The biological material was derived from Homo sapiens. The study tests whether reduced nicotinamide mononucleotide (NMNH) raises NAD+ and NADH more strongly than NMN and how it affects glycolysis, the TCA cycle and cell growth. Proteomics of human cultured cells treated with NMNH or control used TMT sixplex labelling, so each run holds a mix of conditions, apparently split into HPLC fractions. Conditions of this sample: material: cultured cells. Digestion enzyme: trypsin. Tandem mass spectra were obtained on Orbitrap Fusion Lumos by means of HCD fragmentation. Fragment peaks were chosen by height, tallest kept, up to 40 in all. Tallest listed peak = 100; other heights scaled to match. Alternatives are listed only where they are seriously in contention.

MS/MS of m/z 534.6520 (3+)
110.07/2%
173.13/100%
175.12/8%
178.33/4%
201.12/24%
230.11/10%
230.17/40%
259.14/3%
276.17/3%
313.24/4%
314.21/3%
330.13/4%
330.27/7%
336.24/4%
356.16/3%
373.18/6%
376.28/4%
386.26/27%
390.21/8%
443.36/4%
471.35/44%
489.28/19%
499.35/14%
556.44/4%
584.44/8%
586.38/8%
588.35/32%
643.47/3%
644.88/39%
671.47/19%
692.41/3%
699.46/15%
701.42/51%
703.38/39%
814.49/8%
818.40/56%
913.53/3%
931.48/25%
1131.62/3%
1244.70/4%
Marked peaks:
a2+	173.13
y1+	175.12
b2+	201.12
tag ion	230.17
y2-NH3+	259.14
y2+	276.17
b3+	314.21
int. DDV	330.13
b4++	336.24
y3-NH3+	373.18
y3+	390.21
int. LK[+229.1629]-CO	443.36
int. LK[+229.1629]	471.35
y4+	489.28
int. ILK[+229.1629]	584.44
int. K[+229.1629]ID	586.38
y5+	588.35
a4+	643.47
y9++	644.88
b4+	671.47
y10-H2O++	692.41
int. LK[+229.1629]ID	699.46
y10++	701.42
y6+	703.38
y7+	818.40
y8+	931.48
Candidate: SILK[+229.1629]IDDVVNTR
Conf.: near certain, 99%
Molecular formula: C67[13C]4H125N18[15N]O22
Bond coverage: 10 of 11
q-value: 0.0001
From protein: T-complex protein 1 subunit delta (CCT4, P50991)
Position in protein: 528-539
Order taken from the database: S1-I2